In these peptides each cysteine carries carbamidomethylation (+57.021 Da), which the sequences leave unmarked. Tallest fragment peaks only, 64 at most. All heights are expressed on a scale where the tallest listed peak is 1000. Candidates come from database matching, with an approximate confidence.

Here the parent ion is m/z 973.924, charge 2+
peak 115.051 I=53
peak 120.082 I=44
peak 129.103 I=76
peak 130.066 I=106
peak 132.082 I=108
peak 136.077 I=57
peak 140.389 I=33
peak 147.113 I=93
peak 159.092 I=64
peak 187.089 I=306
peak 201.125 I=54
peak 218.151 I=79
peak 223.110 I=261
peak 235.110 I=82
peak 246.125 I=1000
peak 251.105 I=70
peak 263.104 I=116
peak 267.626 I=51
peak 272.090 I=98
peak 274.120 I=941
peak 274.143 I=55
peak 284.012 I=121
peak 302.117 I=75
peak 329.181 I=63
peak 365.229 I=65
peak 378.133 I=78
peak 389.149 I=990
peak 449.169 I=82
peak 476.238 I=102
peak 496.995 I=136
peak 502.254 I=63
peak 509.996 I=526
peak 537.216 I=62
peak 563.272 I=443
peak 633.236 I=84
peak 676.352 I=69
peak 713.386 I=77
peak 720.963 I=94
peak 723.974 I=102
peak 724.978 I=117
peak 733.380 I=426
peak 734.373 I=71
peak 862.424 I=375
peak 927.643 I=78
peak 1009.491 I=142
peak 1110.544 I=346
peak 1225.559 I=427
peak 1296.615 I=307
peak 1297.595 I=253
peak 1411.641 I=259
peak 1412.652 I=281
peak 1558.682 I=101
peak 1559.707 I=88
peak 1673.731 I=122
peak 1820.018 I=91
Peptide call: SWDFDADTFEGLSEEAK
Certainty: 99%
Also possible: nothing close
Modified residues: none | Elemental formula: C86H119N19O33 | Calculated mass: 1945.8218 Da | Bonds covered: 14 of 16 | From protein: Myosin light chain kinase 3 (MYLK3, Q32MK0) | Protein positions: 728-744 | Measured neutral mass: 1945.833 Da | Stretches of unproven order: S1-W2
Peak identities:
147.113: y1
218.151: y2
476.238: y4
563.272: y5
676.352: y6
733.380: y7
862.424: y8
1009.491: y9
1110.544: y10
1225.559: y11
1296.615: y12
1411.641: y13
1558.682: y14
1673.731: y15
274.120: b2
389.149: b3
129.103: y1-H2O
201.125: y2-NH3
329.181: y3-H2O
633.236: b5-H2O
246.125: a2
235.110: internal DF-CO
263.104: internal DF
302.117: internal WD
378.133: internal DFD
449.169: internal DFDA
120.082: immonium F
159.092: immonium W
1412.652: y13 isotope

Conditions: This one is from Homo sapiens. Ion dissociation was performed by HCD.